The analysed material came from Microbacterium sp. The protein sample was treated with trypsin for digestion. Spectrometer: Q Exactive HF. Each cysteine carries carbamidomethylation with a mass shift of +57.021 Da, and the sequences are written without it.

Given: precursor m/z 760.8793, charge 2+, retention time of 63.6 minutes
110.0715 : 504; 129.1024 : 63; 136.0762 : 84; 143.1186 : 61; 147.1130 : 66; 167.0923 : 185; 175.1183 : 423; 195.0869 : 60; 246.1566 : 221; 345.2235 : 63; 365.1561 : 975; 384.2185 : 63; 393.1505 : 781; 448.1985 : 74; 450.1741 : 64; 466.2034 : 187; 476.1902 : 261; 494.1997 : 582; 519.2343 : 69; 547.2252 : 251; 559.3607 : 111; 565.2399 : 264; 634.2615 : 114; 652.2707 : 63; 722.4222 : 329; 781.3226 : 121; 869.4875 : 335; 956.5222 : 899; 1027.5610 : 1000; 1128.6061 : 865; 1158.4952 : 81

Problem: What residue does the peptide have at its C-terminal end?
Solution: R = arginine.

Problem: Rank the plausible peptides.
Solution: [Gln->pyro-Glu]-QSGHTASFYTLVAR [secure]

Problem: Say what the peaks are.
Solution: y1 (175.1183), y2 (246.1566), y3 (345.2235), y5 (559.3607), y6 (722.4222), y7 (869.4875), y8 (956.5222), y9 (1027.5610), y10 (1128.6061), b4 (393.1505), b5 (494.1997), b6 (565.2399), b7 (652.2707), b5-H2O (476.1902), b6-H2O (547.2252), b7-H2O (634.2615), b8-H2O (781.3226), a4 (365.1561), a5 (466.2034), int GH-CO (167.0923), int GH (195.0869), imm(H) (110.0715), imm(Y) (136.0762)

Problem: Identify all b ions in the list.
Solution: b4, b5, b6 and b7.

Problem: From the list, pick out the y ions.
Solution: y1, y2, y3, y5, y6, y7, y8, y9 and y10.

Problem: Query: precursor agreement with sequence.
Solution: m/z calculated: 760.8782. Resulting error: +1.4 ppm.

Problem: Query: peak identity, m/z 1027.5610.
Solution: For m/z 1027.5610, the assignment is y9: the last 9 residues (ASFYTLVAR), charge 1+.